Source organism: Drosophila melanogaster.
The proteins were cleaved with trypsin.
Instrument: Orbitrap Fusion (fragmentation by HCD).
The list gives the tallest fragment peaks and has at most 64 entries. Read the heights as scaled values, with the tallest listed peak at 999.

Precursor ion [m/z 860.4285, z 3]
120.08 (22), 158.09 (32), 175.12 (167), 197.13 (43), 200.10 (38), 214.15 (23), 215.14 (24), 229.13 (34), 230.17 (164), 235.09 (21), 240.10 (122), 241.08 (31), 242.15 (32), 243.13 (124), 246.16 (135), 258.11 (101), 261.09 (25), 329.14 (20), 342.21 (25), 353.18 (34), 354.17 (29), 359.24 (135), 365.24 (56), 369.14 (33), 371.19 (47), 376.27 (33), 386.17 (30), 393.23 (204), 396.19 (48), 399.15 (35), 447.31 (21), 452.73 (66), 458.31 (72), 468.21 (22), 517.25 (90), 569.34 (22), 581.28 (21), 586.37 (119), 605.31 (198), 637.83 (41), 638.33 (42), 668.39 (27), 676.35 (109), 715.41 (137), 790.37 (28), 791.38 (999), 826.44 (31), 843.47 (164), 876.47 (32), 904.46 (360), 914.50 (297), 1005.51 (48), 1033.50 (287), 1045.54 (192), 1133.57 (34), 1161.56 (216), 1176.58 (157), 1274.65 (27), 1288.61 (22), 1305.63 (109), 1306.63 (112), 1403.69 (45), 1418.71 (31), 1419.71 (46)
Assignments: 175.12 (y1+ +R), 246.16 (y2+ +A), 359.24 (y3+ +L), 458.31 (y4+ +V), 586.37 (y5+ +Q), 715.41 (y6+ +E), 843.47 (y7+ +Q), 914.50 (y8+ +A), 1045.54 (y9+ +M), 1176.58 (y10+ +M), 1305.63 (y11+ +E), 1418.71 (y12+ +L), 393.23 (b1+ +[TMT6plex]-Y), 605.31 (b3+ +PD), 676.35 (b4+ +A), 791.38 (b5+ +D), 904.46 (b6+ +L), 1033.50 (b7+ +E), 1161.56 (b8+ +Q), 1274.65 (b9+ +L), 1403.69 (b10+ +E), 158.09 (y1-NH3+), 229.13 (y2-NH3+), 342.21 (y3-NH3+), 569.34 (y5-NH3+), 826.44 (y7-NH3+), 1288.61 (y11-NH3+), 365.24 (a1+), 876.47 (a6+), 1005.51 (a7+), 1133.57 (a8+), 200.10 (internal AQ), 214.15 (internal QL-CO), 215.14 (internal LE-CO), 240.10 (internal EQ-H2O), 242.15 (internal QL), 243.13 (internal LE), 258.11 (internal EQ), 261.09 (internal EM), 329.14 (internal AQE), 353.18 (internal LEQ-H2O), 371.19 (internal LEQ), 386.17 (internal QEQ), 399.15 (internal PDAD), 230.17 (cleaved tag), 1306.63 (y11+ isotope), 1419.71 (y12+ isotope)
Proposed peptide: [TMT6plex]-YPDADLEQLEMMAQEQVLAR
Probability correct: 99%
Not ruled out: none close
Chemical formula: C108[13C]4H180N27[15N]O37S2; Precursor mass error: +1.0 ppm; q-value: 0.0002; Organism: Drosophila melanogaster